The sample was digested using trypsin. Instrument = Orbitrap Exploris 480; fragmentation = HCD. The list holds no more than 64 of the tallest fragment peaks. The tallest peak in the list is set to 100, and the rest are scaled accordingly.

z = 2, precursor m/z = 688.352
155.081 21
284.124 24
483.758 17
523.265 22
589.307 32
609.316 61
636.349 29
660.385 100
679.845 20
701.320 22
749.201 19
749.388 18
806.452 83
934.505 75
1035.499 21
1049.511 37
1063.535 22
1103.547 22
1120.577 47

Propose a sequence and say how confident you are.
#1 TGPGEQGLLNAYR: 0.99

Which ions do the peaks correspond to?
155.081 = int GP, 284.124 = int PGE, 523.265 = y4, 609.316 = y11++, 636.349 = y5, 679.845 = precursor-NH3++, 806.452 = y7, 934.505 = y8, 1063.535 = y9, 1103.547 = y10-NH3, 1120.577 = y10

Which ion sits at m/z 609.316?
Assignment for m/z 609.316: y11++, i.e. the last 11 residues (PGEQGLLNAYR), charge 2+.

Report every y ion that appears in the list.
y4, y5, y7, y8, y9, y10 and y11.

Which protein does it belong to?
FERM domain-containing protein 8 (Frmd8, Q3UFK8), residues 223 to 235.

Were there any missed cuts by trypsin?
No missed sites.